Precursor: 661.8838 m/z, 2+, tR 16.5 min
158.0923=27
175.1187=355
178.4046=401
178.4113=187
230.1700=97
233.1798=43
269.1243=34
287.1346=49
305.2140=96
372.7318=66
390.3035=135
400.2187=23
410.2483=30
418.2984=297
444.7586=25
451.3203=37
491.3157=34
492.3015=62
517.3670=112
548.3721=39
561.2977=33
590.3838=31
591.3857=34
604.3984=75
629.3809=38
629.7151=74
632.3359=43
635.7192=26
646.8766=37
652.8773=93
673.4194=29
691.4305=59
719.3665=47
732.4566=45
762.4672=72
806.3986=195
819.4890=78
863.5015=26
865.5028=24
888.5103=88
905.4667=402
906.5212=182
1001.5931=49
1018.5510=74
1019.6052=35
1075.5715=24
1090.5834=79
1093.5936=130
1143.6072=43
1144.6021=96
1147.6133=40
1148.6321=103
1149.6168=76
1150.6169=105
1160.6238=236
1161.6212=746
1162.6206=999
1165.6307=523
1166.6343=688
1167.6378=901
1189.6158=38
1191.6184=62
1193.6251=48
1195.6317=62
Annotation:
y1 175.1187
y5 561.2977
y6 632.3359
y7 719.3665
y8 806.3986
y9 905.4667
b1 418.2984
b2 517.3670
b3 604.3984
b4 691.4305
b5 762.4672
b6 819.4890
b7 906.5212
b8 1019.6052
y1-NH3 158.0923
y2-NH3 287.1346
y3-NH3 400.2187
b4-H2O 673.4194
b7-H2O 888.5103
b8-H2O 1001.5931
a1 390.3035
precursor-H2O^2+ 652.8773
whole tag 305.2140
Best candidate: [+304.2071]-IVSSAGSLER
Confidence: very strong
Lower-ranked matches: none found
Theoretical neutral mass: 1321.7526 Da
Precursor error: +0.3 ppm
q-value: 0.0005
Organism: Homo sapiens
Peptide ends: one end was not made by the enzyme

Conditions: The sample was prepared from Homo sapiens. The study tests whether degrading MDM2 (KTX-049, KT-253) activates p53 more potently than inhibiting it (DS-3032) in Merkel cell carcinoma. In this dataset, virus-positive MCC cell lines MKL-1 and WaGa were treated in triplicate with DMSO, KTX-049 or DS-3032 for 1 or 24 h. Their proteomes were profiled by TMT multiplexing, with each run being one fraction of a cell-line plex. Protease for the digest: trypsin. The spectra come from Orbitrap Fusion Lumos, and fragmentation was by HCD.